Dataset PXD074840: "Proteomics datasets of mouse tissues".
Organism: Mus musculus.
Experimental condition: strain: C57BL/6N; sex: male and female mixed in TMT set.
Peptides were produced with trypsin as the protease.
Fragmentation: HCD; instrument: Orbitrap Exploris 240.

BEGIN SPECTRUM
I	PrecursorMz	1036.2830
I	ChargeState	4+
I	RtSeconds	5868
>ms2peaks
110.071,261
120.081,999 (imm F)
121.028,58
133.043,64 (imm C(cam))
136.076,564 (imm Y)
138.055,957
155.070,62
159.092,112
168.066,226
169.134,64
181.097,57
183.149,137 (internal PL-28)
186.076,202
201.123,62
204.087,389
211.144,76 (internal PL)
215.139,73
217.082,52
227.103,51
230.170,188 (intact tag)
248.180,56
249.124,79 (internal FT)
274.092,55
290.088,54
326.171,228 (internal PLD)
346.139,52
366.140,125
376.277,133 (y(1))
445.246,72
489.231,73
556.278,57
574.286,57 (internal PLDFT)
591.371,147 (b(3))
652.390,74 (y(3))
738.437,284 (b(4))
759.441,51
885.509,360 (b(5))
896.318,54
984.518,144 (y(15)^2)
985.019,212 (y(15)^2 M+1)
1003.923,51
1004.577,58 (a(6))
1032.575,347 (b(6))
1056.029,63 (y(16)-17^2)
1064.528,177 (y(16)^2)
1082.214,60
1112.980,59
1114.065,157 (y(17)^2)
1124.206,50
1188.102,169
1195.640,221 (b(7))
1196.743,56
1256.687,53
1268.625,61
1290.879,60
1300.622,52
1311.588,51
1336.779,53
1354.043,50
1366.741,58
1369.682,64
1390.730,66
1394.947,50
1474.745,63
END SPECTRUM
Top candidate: [TMT6plex]-YVVFFFYPLDFTFVC[Carbamidomethyl]PTEIIAFSDRADEFK[TMT6plex]
P(correct): 90%
Formula: C196[13C]8H287N37[15N]2O51S
Monoisotopic mass: 4141.0993 Da
Explained intensity: 52%
Bond coverage: 10 of 29
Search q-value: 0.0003
From protein: Peroxiredoxin-1 (Prdx1, P35700)
Location: 38-67
Precursor neutral mass: 4141.103 Da
Order not fixed by the main ion series: Y1-V3, P8-F13, P16-D27, E28-F29